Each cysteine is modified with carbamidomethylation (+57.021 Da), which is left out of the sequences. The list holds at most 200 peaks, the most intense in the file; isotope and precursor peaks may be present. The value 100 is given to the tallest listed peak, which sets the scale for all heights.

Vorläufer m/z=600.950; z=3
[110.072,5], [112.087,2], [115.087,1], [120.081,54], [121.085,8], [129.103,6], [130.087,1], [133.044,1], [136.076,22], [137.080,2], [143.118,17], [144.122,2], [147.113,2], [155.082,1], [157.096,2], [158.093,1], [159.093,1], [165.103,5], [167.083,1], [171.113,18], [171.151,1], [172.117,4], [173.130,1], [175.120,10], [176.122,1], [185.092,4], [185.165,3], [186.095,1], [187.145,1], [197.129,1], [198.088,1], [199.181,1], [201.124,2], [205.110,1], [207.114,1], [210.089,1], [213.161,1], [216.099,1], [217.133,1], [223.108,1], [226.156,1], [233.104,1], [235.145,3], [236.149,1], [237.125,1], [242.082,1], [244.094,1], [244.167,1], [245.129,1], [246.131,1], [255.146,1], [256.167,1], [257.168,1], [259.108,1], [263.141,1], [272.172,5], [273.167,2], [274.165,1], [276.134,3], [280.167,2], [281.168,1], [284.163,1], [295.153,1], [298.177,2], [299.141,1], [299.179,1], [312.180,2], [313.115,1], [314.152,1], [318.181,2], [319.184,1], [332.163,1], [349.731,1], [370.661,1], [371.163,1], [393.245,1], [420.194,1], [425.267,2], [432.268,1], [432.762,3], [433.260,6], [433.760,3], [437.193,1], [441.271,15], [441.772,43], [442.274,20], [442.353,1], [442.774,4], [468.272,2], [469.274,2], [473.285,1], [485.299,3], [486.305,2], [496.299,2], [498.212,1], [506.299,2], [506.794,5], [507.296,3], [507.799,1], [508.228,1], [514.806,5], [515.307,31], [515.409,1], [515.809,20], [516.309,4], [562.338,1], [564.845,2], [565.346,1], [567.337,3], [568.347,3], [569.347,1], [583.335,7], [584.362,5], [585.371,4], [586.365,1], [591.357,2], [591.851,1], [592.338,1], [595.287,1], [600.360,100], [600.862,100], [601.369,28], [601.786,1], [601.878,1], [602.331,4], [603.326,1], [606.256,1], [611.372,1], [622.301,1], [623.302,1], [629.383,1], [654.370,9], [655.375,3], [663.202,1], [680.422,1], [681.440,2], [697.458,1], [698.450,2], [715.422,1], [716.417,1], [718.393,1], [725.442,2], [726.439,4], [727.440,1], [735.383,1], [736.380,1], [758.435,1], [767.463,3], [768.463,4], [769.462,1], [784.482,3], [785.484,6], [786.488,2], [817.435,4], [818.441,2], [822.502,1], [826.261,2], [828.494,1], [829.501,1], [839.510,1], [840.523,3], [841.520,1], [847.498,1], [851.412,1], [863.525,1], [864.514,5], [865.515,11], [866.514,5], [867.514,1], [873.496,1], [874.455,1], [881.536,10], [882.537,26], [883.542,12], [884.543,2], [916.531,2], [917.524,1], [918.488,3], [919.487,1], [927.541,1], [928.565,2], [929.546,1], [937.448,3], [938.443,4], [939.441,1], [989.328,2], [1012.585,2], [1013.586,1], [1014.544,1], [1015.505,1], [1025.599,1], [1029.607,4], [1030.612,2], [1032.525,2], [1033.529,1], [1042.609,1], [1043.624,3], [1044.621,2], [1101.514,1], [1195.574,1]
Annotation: imm. H at 110.07 | imm. R-NH3 at 112.09 | imm. F at 120.08 | imm. F 13C at 121.09 | imm. Y at 136.08 | imm. Y 13C at 137.08 | y1-NH3+ at 158.09 | y1+ at 175.12 | y1+ 13C at 176.12 | b2-NH3+ at 259.11 | b2+ at 276.13 | y2-NH3+ at 295.15 | y2+ at 312.18 | y3+ at 425.27 | y4+ at 496.30 | y5+ at 583.34 | b5+ at 606.26 | y6+ at 654.37 | y6+ 13C at 655.38 | y7+ at 817.44 | y7+ 13C at 818.44 | y8+ at 918.49 | y8+ 13C at 919.49 | y9-NH3+ at 1015.51 | y9+ at 1032.53 | y9+ 13C at 1033.53 | y10+ at 1195.57
Possible peptides:
1) FQENSYNTYASAIHR (confidence 0.99)
Molecular formula: C79H113N23O26; Share of listed intensity explained: 17%; Cleavages seen: 11 of 14; Protein: Fibroblast growth factor 5 (FGF5, P12034); Location: 166-180; Organism: Homo sapiens; Neutral mass: 1799.828 Da

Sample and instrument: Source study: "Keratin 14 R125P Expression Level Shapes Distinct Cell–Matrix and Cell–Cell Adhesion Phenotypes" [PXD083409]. The sample was obtained from Homo sapiens. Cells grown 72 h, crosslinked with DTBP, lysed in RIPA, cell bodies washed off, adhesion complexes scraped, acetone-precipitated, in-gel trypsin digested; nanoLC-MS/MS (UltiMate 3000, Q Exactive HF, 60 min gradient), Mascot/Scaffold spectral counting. Recorded for this sample: material: integrin adhesion complexes from keratinocytes; time: 72 h culture; extract: DTBP-crosslinked integrin adhesion complex isolation, in-gel trypsin digestion. Digest: trypsin. Measurements were performed with Q Exactive HF as the instrument.